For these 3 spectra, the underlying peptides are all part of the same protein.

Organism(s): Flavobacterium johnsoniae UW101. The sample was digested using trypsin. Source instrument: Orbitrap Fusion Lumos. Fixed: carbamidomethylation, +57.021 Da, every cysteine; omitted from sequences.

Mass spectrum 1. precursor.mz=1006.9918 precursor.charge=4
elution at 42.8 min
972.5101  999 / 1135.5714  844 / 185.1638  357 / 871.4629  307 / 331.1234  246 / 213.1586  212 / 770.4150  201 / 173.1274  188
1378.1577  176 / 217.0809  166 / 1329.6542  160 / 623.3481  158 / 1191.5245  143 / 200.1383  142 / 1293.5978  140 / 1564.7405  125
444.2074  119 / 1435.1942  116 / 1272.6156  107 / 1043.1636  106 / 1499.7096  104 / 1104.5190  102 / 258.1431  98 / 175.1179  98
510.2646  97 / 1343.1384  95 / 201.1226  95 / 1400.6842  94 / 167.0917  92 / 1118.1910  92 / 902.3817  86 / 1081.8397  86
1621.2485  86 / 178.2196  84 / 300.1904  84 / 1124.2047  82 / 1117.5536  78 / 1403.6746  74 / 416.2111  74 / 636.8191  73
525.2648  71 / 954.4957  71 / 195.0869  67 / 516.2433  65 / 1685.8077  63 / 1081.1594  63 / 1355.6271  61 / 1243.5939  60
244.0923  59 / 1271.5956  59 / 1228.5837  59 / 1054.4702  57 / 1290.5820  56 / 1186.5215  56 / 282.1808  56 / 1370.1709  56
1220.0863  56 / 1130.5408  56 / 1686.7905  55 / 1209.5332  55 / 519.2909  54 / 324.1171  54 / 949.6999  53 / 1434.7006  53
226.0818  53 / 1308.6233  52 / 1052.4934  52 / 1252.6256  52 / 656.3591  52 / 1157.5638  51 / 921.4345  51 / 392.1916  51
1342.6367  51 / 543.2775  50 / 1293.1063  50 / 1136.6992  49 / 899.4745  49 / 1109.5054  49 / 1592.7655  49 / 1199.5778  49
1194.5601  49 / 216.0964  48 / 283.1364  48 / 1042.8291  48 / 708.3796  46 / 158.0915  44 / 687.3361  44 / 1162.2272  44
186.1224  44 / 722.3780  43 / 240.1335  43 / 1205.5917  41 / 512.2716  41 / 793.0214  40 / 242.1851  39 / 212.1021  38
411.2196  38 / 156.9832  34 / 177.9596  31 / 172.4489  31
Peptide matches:
* VLSENIKDEELAVFYRELMESEAGHYTTFITYAR: almost certain
Fragment assignments:
| m/z | ion |
|---|---|
| 158.0915 | y1-17 |
| 167.0917 | int(GH-28) |
| 173.1274 | int(LS-28) |
| 175.1179 | y1 |
| 185.1638 | a2 |
| 195.0869 | int(GH) |
| 201.1226 | int(LS) |
| 213.1586 | b2 |
| 216.0964 | int(EN-28) |
| 217.0809 | int(SE) |
| 226.0818 | int(EN-18) |
| 242.1851 | int(IK) |
| 244.0923 | int(EN) |
| 282.1808 | b3-18 |
| 300.1904 | b3 |
| 331.1234 | int(SEN) |
| 392.1916 | y3-17 |
| 411.2196 | b4-18 |
| 444.2074 | int(LSEN) |
| 510.2646 | y4 |
| 525.2648 | b5-18 |
| 543.2775 | b5 |
| 623.3481 | y5 |
| 636.8191 | y10(2+) |
| 656.3591 | b6 |
| 770.4150 | y6 |
| 871.4629 | y7 |
| 899.4745 | b8 |
| 954.4957 | y8-18 |
| 972.5101 | y8 |
| 1042.8291 | y26(3+) |
| 1043.1636 | y26(3+)+i |
| 1117.5536 | y9-18 |
| 1135.5714 | y9 |
| 1157.5638 | b10 |
| 1199.5778 | y30(3+) |
| 1252.6256 | b11-18 |
| 1271.5956 | y32(3+) |
| 1293.1063 | y21(2+) |
| 1293.5978 | y21(2+)+i |
| 1329.6542 | y11 |
| 1342.6367 | y22(2+) |
| 1343.1384 | y22(2+)+i |
| 1378.1577 | y23(2+) |
| 1400.6842 | y12 |
| 1434.7006 | y24(2+) |
| 1435.1942 | y24(2+)+i |
| 1621.2485 | y27(2+) |

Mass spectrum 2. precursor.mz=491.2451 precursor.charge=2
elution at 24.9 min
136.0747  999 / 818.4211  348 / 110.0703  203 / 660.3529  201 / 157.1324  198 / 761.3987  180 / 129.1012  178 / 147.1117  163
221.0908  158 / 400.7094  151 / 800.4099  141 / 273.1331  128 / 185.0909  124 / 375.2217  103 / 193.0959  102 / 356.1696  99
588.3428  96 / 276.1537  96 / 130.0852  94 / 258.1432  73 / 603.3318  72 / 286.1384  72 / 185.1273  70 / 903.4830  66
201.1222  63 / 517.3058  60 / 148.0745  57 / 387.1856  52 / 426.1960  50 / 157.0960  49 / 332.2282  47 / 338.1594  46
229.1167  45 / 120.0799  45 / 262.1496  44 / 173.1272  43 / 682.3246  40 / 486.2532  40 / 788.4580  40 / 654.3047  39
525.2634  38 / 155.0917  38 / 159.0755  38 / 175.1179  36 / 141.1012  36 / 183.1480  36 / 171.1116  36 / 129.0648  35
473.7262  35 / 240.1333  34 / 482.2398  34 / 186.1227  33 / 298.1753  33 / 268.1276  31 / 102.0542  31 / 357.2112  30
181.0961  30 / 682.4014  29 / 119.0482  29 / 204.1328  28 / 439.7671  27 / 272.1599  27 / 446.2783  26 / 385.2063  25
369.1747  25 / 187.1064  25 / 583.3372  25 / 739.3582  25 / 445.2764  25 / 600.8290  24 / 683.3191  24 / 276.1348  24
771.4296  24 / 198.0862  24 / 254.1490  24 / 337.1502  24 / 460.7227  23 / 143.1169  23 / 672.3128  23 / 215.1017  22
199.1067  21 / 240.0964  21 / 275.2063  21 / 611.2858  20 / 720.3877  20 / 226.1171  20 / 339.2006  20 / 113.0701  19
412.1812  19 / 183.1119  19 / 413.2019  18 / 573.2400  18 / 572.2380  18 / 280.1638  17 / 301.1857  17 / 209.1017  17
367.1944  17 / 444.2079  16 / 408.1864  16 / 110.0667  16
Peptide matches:
* YGTGIDVEK: almost certain
Fragment assignments:
| m/z | ion |
|---|---|
| 102.0542 | imm(E) |
| 129.1012 | y1-18 |
| 130.0852 | y1-17 |
| 136.0747 | imm(Y) |
| 143.1169 | int(GI-28) |
| 147.1117 | y1 |
| 159.0755 | int(GT) |
| 171.1116 | int(GI) |
| 187.1064 | int(DV-28) |
| 193.0959 | a2 |
| 201.1222 | int(ID-28) |
| 215.1017 | int(DV) |
| 221.0908 | b2 |
| 229.1167 | int(ID) |
| 254.1490 | int(TGI-18) |
| 258.1432 | y2-18 |
| 272.1599 | int(TGI) |
| 276.1537 | y2 |
| 286.1384 | int(GID) |
| 357.2112 | y3-18 |
| 375.2217 | y3 |
| 385.2063 | int(GIDV) |
| 387.1856 | int(TGID) |
| 400.7094 | y8-18(2+) |
| 482.2398 | p-18(2+) |
| 603.3318 | y5 |
| 660.3529 | y6 |
| 761.3987 | y7 |
| 800.4099 | y8-18 |
| 818.4211 | y8 |

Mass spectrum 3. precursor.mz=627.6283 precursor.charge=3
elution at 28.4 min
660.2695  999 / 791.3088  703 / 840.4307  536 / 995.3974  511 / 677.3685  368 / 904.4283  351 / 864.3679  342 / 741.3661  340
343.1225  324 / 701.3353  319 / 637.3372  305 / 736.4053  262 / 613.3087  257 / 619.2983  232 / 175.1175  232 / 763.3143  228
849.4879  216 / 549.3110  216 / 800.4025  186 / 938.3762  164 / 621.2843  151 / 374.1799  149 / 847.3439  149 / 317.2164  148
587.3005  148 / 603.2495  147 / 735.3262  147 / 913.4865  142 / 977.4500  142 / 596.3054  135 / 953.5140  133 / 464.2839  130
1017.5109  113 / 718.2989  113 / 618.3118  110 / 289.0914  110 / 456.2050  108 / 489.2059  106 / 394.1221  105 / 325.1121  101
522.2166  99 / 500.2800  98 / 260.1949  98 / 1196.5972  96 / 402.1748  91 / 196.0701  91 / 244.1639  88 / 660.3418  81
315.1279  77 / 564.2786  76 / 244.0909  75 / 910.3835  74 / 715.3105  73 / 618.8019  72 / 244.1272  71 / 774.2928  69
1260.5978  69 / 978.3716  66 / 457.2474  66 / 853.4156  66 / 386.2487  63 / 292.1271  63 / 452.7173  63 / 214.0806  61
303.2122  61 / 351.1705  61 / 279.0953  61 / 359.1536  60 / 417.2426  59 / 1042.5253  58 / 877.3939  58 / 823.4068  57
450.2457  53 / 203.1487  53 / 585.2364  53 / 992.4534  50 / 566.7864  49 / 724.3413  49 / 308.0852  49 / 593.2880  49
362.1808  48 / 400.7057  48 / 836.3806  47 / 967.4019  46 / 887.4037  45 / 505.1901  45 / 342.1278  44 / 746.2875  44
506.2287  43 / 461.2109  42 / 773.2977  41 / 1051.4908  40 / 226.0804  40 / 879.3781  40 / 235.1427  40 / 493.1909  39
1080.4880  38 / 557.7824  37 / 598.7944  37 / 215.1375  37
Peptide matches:
* KDDYVNELYQYM[Oxidation]KR: almost certain
Fragment assignments:
| m/z | ion |
|---|---|
| 175.1175 | y1 |
| 244.1272 | b2 |
| 303.2122 | y2 |
| 342.1278 | b3-17 |
| 359.1536 | b3 |
| 386.2487 | y3-64 |
| 394.1221 | int(DDY) |
| 450.2457 | y3 |
| 452.7173 | y6(2+) |
| 493.1909 | int(DDYV) |
| 505.1901 | b4-17 |
| 522.2166 | b4 |
| 549.3110 | y4-64 |
| 593.2880 | a5 |
| 613.3087 | y4 |
| 621.2843 | b5 |
| 677.3685 | y5-64 |
| 718.2989 | b6-17 |
| 724.3413 | y5-17 |
| 735.3262 | b6 |
| 741.3661 | y5 |
| 840.4307 | y6-64 |
| 847.3439 | b7-17 |
| 864.3679 | b7 |
| 887.4037 | y6-17 |
| 904.4283 | y6 |
| 953.5140 | y7-64 |
| 977.4500 | b8 |
| 1017.5109 | y7 |
| 1196.5972 | y9-64 |
| 1260.5978 | y9 |

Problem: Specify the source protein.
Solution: tRNA--hydroxylase (Fjoh_3409, A5FEF3).

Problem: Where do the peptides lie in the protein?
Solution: KDDYVNELYQYMKR (87-100), VLSENIKDEELAVFYRELMESEAGHYTTFITYAR (130-163), YGTGIDVEK (165-173).

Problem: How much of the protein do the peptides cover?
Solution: Together they cover 57 out of 197 residues (29%).